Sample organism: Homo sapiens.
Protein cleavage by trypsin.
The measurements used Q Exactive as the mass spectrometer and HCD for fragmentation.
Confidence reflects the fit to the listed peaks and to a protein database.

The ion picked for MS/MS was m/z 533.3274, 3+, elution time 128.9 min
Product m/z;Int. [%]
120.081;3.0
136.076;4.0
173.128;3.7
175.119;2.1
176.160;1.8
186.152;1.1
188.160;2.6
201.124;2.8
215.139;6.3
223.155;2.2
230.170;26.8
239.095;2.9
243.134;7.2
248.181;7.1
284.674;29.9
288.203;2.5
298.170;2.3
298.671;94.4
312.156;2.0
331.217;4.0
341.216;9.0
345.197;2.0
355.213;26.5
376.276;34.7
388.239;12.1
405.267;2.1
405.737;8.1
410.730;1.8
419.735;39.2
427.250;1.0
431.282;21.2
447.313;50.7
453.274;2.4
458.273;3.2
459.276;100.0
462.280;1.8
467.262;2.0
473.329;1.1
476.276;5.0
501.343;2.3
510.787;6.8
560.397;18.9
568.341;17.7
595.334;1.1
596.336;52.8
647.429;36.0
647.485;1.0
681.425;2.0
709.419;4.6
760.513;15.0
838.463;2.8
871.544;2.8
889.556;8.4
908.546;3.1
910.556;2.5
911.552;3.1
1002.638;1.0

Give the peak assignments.
376.276 is y1 +K(tmt) | 447.313 is y2 +A | 560.397 is y3 +L | 647.429 is y4 +S | 760.513 is y5 +L | 889.556 is y6 +E | 1002.638 is y7 +L | 331.217 is b1 +(tmt)-T | 388.239 is b2 +G | 459.276 is b3 +A | 596.336 is b4 +H | 298.671 is b4^2 | 709.419 is b5 +L | 355.213 is b5^2 | 838.463 is b6 +E | 419.735 is b6^2 | 476.276 is b7^2 +L | 871.544 is y6-H2O | 410.730 is b6-H2O^2 | 510.787 is b8-H2O^2 | 431.282 is a3 | 568.341 is a4 | 681.425 is a5 | 173.128 is LS-CO internal | 201.124 is LS internal | 215.139 is LE-CO internal | 243.134 is LE internal | 230.170 is whole tag

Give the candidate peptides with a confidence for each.
* (tmt)-TGAHLELSLAK(tmt) 99%

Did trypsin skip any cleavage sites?
No.

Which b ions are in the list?
b1, b2, b3, b4, b5, b6 and b7.

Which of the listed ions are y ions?
y1, y2, y3, y4, y5, y6 and y7.

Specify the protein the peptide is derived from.
Vigilin (HDLBP, Q00341), residues 111 to 121.